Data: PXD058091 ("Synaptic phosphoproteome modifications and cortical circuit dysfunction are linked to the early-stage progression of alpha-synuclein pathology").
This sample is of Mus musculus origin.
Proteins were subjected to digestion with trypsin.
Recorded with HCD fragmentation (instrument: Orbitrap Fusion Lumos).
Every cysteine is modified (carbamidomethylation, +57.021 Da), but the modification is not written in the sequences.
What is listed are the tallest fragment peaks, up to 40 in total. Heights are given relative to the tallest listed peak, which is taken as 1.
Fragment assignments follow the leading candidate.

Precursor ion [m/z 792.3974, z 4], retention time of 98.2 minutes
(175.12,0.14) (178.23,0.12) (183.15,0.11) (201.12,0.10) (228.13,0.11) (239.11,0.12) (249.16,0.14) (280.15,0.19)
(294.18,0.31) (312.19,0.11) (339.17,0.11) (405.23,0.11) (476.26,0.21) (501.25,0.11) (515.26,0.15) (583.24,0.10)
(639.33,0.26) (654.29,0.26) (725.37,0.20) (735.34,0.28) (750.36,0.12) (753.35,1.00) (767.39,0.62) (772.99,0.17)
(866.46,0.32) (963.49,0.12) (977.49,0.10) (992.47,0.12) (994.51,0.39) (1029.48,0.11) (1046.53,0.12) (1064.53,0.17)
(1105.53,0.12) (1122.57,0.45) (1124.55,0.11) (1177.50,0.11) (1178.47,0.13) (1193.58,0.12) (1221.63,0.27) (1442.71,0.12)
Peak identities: y1+ (175.12), internal-VQ (228.13), b2+ (239.11), internal-PLT-H2O (294.18), internal-PLT (312.19), y3+ (405.23), y4+ (476.26), b5+ (583.24), y5+ (639.33), b6+ (654.29), b7-H2O+ (735.34), y6-NH3+ (750.36), b7+ (753.35), y6+ (767.39), y7+ (866.46), b9+ (963.49), y8-NH3+ (977.49), y8+ (994.51), b10-H2O+ (1046.53), b10+ (1064.53), y9-NH3+ (1105.53), y9+ (1122.57), y10+ (1221.63)
Assignment: THTQDAVPLTLGQEFSGYVQQVQYAMVR (almost certain, 99%)
Modified residues: none
Formula: C140H216N38O44S
Precursor mass error: +1.6 ppm
Explained intensity: 72%
Bond coverage: 15 of 27
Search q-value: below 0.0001
Protein: Fumarate hydratase, mitochondrial (Fh, P97807)
Organism: Mus musculus
Precursor neutral mass: 3165.560 Da